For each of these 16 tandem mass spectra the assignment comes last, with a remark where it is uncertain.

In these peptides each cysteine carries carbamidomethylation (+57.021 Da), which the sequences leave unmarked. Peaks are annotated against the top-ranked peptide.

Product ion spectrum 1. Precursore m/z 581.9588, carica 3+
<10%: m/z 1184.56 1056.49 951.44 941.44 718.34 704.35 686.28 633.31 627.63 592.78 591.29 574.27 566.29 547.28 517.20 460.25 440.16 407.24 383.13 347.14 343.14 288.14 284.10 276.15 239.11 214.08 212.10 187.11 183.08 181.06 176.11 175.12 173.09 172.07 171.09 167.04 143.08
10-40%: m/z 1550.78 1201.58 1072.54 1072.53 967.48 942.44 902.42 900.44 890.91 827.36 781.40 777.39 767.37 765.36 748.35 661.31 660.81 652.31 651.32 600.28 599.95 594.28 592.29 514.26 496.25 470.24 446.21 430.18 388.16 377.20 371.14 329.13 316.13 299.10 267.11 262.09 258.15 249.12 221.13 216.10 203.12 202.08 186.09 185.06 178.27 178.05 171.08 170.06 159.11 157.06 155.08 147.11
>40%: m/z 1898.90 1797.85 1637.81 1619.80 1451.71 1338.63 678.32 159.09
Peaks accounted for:
* 147.11 = y1
* 460.25 = y5
* 591.29 = y6
* 678.32 = y7
* 777.39 = y8
* 407.24 = b3
* 781.40 = b7
* 967.48 = b8
* 187.11 = y2-NH3
* 258.15 = y3-NH3
* 574.27 = y6-NH3
* 661.31 = y7-NH3
* 660.81 = y13-NH3^2
* 1338.63 = b12-NH3
* 212.10 = GPG internal
* 388.16 = MANA internal
* 159.09 = Imm-W
ID: LK[+27.9949]HYGPGWVSMANAGK (35%); else something else (65%)

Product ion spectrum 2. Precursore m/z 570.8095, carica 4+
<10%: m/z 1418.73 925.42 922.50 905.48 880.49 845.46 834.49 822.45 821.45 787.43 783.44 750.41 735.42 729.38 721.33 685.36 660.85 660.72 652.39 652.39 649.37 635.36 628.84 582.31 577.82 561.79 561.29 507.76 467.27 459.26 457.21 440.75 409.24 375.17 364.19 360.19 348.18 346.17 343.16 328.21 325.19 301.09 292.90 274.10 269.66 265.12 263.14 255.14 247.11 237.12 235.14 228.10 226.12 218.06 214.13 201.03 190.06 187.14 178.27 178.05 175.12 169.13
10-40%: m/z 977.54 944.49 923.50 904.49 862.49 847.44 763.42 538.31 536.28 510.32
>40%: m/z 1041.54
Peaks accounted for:
* 847.44 = y7
* 944.49 = y8
* 1041.54 = y9
* 577.82 = y10^2
* 1418.73 = y12
* 214.13 = b2
* 467.27 = b4
* 538.31 = b5
* 269.66 = b5^2
* 635.36 = b6
* 763.42 = b7
* 255.14 = b7^3
* 862.49 = b8
* 783.44 = y7-CH4SO
* 880.49 = y8-CH4SO
* 977.54 = y9-CH4SO
* 845.46 = b8-NH3
* 821.45 = b15-NH3^2
* 510.32 = a5
* 834.49 = a8
* 226.12 = PQ internal
* 235.14 = VY-CO internal
* 237.12 = YT-CO internal
* 247.11 = YT-H2O internal
* 263.14 = VY internal
* 265.12 = YT internal
* 325.19 = PK[+27.9949]A internal
* 346.17 = VYT-H2O internal
* 364.19 = VYT internal
* 649.37 = PK[+27.9949]APQV internal
ID: GRPK[+27.9949]APQVYTIPPPKEQM[+15.9949]AK (90%)
Mods: formylation on K4 and oxidation on M18

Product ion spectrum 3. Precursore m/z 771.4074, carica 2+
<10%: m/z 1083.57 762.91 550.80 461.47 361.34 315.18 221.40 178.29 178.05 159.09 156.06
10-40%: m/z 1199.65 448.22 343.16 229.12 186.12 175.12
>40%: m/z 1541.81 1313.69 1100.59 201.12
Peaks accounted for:
* 175.12 = y1
* 448.22 = y4
* 1100.59 = y9
* 550.80 = y9^2
* 1199.65 = y10
* 1313.69 = y11
* 229.12 = b2
* 343.16 = b3
* 1083.57 = y9-NH3
* 201.12 = a2
* 1541.81 = p
* 315.18 = KW internal
* 159.09 = Imm-W
ID: DINVKWKID[-18.0106]GSER (35%); else something else (65%)

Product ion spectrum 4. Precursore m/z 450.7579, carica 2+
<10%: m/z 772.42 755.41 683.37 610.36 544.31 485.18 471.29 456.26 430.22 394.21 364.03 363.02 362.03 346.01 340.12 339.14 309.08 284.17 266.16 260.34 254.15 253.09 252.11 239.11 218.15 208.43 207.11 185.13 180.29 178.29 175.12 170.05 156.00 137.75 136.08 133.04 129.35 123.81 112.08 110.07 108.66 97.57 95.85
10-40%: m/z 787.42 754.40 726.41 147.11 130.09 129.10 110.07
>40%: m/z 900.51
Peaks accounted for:
* 147.11 = y1
* 218.15 = y2
* 471.29 = y4
* 787.42 = y6
* 394.21 = y6^2
* 430.22 = b3
* 683.37 = b5
* 754.40 = b6
* 129.10 = y1-H2O
* 130.09 = y1-NH3
* 610.36 = y5-NH3
* 726.41 = a6
* 900.51 = p
* 133.04 = Imm-C(cam)
ID: LCRPK[+27.9949]AK (90%)
Mods: formylation on K5

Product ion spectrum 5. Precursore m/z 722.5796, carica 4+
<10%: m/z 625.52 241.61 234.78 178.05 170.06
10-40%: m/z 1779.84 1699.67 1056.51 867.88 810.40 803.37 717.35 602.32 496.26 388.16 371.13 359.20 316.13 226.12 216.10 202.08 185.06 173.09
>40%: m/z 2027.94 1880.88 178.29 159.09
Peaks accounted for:
* 359.20 = y3
* 496.26 = y4
* 717.35 = y12^2
* 810.40 = y14^2
* 1779.84 = y15
* 1880.88 = y16
* 2027.94 = y17
* 202.08 = b2
* 388.16 = b3
* 185.06 = b2-NH3
* 371.13 = b3-NH3
* 316.13 = WE internal
* 159.09 = Imm-W
ID: SNWEAGNTFTCSVLHEGLHNHHT[-18.0106]EK (25%); else SNWEAGNTFTCSVLHEGLHNHHTE[-18.0106]K (10%); else something else (65%)
Localization is not certain.

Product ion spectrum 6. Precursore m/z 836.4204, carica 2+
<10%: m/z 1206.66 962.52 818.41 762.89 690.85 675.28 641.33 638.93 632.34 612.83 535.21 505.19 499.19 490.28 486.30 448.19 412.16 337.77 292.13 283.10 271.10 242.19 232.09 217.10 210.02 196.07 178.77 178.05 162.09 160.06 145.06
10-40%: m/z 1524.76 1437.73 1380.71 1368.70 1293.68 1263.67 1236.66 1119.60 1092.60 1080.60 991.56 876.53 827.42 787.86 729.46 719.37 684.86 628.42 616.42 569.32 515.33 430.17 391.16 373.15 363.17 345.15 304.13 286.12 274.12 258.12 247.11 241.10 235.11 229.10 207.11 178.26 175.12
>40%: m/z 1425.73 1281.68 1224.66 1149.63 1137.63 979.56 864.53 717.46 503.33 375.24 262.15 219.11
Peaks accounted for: no ion series assigned
ID: none found

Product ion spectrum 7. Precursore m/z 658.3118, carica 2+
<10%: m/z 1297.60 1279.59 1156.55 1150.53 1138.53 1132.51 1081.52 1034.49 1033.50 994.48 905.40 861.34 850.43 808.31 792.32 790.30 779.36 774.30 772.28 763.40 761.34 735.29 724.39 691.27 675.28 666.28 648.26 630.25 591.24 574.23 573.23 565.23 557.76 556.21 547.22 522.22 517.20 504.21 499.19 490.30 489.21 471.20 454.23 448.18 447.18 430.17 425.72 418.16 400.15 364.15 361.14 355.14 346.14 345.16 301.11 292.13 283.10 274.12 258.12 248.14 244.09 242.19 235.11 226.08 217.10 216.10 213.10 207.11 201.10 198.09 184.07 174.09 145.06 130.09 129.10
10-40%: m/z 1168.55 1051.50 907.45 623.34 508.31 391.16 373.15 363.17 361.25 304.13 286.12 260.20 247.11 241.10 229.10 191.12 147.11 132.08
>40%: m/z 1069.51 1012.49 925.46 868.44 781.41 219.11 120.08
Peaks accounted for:
* 147.11 = y1
* 260.20 = y2
* 361.25 = y3
* 508.31 = y4
* 623.34 = y5
* 724.39 = y6
* 781.41 = y7
* 1081.52 = y11
* 1168.55 = y12
* 235.11 = b2
* 292.13 = b3
* 808.31 = b9
* 129.10 = y1-H2O
* 130.09 = y1-NH3
* 242.19 = y2-H2O
* 490.30 = y4-H2O
* 763.40 = y7-H2O
* 1150.53 = y12-H2O
* 217.10 = b2-H2O
* 274.12 = b3-H2O
* 517.20 = b6-H2O
* 574.23 = b7-H2O
* 675.28 = b8-H2O
* 790.30 = b9-H2O
* 207.11 = a2
* 226.08 = S[+27.9949]GA-H2O internal
* 244.09 = S[+27.9949]GA internal
* 301.11 = GS[+27.9949]GA internal
* 120.08 = Imm-F
ID: FSGS[+27.9949]GAGTDFTLK (85%); else something else (15%)
Mods: formylation on S4

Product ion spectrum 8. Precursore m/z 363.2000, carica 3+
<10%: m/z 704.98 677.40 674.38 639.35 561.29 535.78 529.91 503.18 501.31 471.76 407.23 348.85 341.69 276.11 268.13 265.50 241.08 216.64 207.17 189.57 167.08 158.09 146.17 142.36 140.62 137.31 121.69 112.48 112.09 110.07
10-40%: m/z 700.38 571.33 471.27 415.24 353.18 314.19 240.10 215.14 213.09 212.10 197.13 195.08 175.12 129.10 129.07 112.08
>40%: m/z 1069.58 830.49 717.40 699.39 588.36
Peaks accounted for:
* 175.12 = y1
* 216.64 = y3^2
* 588.36 = y4
* 717.40 = y5
* 830.49 = y6
* 158.09 = y1-NH3
* 314.19 = y2-NH3
* 415.24 = y3-NH3
* 699.39 = y5-H2O
* 700.38 = y5-NH3
* 407.23 = y6-NH3^2
* 471.27 = y7-H2O^2
* 471.76 = y7-NH3^2
* 240.10 = b2-H2O
* 241.08 = b2-NH3
* 353.18 = b3-H2O
* 112.09 = Imm-R-NH3
ID: QELEK[+27.9949]TRR (90%)
Mods: formylation on K5

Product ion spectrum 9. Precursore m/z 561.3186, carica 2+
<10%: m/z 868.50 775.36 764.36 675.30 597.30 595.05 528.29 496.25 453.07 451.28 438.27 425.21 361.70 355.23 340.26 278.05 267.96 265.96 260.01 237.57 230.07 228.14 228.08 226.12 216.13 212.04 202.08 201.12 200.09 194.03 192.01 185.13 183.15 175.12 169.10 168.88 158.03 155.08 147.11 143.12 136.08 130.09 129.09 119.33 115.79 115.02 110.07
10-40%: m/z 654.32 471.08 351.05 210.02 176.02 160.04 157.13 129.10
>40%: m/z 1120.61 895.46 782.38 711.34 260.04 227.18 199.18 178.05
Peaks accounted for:
* 147.11 = y1
* 654.32 = y6
* 782.38 = y7
* 895.46 = y8
* 227.18 = b2
* 340.26 = b3
* 129.10 = y1-H2O
* 130.09 = y1-NH3
* 764.36 = y7-H2O
* 199.18 = a2
* 228.14 = GVA internal
* 355.23 = ILQ internal
ID: IILQVGVAT[+79.9663]K (60%); else something else (40%)

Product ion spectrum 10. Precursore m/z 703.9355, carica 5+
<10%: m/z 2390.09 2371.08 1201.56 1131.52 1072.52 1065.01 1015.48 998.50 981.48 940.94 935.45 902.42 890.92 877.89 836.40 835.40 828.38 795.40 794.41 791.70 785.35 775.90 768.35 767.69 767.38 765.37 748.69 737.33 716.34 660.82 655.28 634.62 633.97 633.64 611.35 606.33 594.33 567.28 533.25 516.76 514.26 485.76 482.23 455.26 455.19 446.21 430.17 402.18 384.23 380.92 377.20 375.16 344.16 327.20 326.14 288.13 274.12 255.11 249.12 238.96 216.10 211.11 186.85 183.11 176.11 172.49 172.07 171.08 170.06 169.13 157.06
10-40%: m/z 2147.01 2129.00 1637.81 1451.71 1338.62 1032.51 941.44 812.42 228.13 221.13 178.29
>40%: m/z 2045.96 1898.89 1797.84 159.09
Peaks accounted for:
* 377.20 = y3
* 514.26 = y4
* 765.37 = y6
* 902.42 = y7
* 1072.52 = y9
* 1201.56 = y10
* 1338.62 = y11
* 1451.71 = y12
* 775.90 = y13^2
* 1637.81 = y14
* 1797.84 = y15
* 1898.89 = y16
* 633.64 = y16^3
* 2045.96 = y17
* 2147.01 = y18
* 716.34 = y18^3
* 228.13 = b2
* 327.20 = b3
* 455.26 = b4
* 611.35 = b5
* 812.42 = b7
* 998.50 = b8
* 249.12 = y4-NH3^2
* 660.82 = y11-H2O^2
* 767.38 = y13-NH3^2
* 890.92 = y15-NH3^2
* 940.94 = y16-H2O^2
* 941.44 = y16-NH3^2
* 2129.00 = y18-H2O
* 1065.01 = y18-H2O^2
* 2371.08 = y21-H2O
* 211.11 = b2-NH3
* 594.33 = b5-NH3
* 794.41 = b7-H2O
* 795.40 = b7-NH3
* 981.48 = b8-NH3
* 172.07 = GN internal
* 216.10 = NT internal
* 344.16 = AGNT internal
* 384.23 = VQK[+27.9949] internal
* 430.17 = NWE internal
* 159.09 = Imm-W
ID: LNVQK[+27.9949]SNWEAGNTFTCSVLHEGLHNHHTEK (90%)
Mods: formylation on K5

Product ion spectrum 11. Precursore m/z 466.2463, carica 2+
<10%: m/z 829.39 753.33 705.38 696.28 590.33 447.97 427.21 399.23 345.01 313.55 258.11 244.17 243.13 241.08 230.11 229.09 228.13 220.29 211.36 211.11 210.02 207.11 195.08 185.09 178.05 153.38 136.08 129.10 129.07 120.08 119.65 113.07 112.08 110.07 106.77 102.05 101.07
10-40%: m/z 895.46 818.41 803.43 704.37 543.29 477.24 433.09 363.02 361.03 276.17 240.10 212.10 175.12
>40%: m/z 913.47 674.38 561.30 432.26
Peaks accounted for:
* 175.12 = y1
* 276.17 = y2
* 432.26 = y3
* 561.30 = y4
* 674.38 = y5
* 803.43 = y6
* 258.11 = b2
* 543.29 = y4-H2O
* 240.10 = b2-H2O
* 241.08 = b2-NH3
* 101.07 = a1
* 230.11 = a2
* 243.13 = EL internal
* 102.05 = Imm-E
ID: QELEK[+27.9949]TR (90%)
Mods: formylation on K5

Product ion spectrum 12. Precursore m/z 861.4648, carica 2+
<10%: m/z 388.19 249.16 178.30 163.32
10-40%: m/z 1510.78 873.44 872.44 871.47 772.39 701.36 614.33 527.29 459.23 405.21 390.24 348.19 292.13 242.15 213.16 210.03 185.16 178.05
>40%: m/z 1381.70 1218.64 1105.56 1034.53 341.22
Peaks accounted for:
* 390.24 = y3
* 527.29 = y4
* 614.33 = y5
* 701.36 = y6
* 772.39 = y7
* 871.47 = y8
* 1034.53 = y9
* 1105.56 = y10
* 1218.64 = y11
* 1381.70 = y12
* 213.16 = b2
* 341.22 = b3
* 185.16 = a2
* 242.15 = IQ internal
* 292.13 = QY internal
* 348.19 = YLA internal
* 405.21 = IQY internal
ID: VIQYLAYVASSHK[+27.9949]SK (80%); else VIQYLAYVASSHKS[+27.9949]K (5%)
Localization is not certain.

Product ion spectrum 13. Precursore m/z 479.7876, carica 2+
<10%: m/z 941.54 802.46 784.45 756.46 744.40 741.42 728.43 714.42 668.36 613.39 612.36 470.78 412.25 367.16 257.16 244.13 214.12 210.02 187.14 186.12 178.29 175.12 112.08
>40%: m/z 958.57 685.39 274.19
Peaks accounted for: no ion series assigned
ID: no peptide assigned

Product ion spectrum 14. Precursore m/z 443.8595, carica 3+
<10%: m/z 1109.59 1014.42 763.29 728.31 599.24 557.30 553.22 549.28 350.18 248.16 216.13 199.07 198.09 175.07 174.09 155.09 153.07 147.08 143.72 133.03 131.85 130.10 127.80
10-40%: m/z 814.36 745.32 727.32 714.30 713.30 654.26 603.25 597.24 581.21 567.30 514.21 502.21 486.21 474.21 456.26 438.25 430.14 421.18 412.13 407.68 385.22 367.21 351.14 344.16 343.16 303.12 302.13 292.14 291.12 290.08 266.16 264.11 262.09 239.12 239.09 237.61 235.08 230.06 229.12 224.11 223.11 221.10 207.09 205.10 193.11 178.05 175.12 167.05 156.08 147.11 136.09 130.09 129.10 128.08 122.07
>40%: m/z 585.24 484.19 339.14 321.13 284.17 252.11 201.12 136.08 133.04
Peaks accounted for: no ion series assigned
ID: no confident match

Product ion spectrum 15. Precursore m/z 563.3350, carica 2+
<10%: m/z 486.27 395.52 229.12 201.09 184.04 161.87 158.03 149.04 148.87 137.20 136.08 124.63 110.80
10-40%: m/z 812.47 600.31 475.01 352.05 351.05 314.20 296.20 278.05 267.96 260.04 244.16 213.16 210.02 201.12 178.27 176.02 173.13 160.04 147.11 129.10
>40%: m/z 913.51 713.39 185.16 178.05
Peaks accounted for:
* 147.11 = y1
* 486.27 = y4
* 600.31 = y5
* 713.39 = y6
* 812.47 = y7
* 913.51 = y8
* 213.16 = b2
* 314.20 = b3
* 129.10 = y1-H2O
* 296.20 = b3-H2O
* 185.16 = a2
* 173.13 = TV-CO internal
* 201.12 = TV internal
ID: VLTVINQT[-18.0106]QK (85%); else something else (15%)
Mods: dehydration on T8

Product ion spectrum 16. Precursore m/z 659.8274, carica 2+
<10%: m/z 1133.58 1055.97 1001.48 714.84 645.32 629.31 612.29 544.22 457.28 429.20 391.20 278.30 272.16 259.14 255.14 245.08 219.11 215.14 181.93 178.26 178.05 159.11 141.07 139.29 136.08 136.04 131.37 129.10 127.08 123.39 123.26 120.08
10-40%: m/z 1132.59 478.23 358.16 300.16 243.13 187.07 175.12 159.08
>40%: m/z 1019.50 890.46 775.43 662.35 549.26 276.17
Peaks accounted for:
* 175.12 = y1
* 890.46 = y7
* 1019.50 = y8
* 1132.59 = y9
* 187.07 = b2
* 300.16 = b3
* 429.20 = b4
* 1001.48 = y8-H2O
* 159.08 = a2
* 272.16 = a3
* 120.08 = Imm-F
ID: GEIEVD[-18.0106]IQFMR (35%); else something else (65%)

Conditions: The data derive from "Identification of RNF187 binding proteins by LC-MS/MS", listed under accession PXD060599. Material from Homo sapiens was analysed. The study asks which proteins bind the E3 ubiquitin ligase RNF187 in human spermatogonial stem cells. A human spermatogonial stem cell line was transfected with either a GFP control plasmid or a Flag-RNF187 plasmid. Anti-Flag immunoprecipitates were analysed by in-gel digestion and label-free LC-MS/MS. Protease for the digest: trypsin. Measurements were performed with Orbitrap Fusion Lumos as the instrument. These are deconvoluted peaks, so an ion of higher charge, the precursor included, can appear at its 1+ m/z.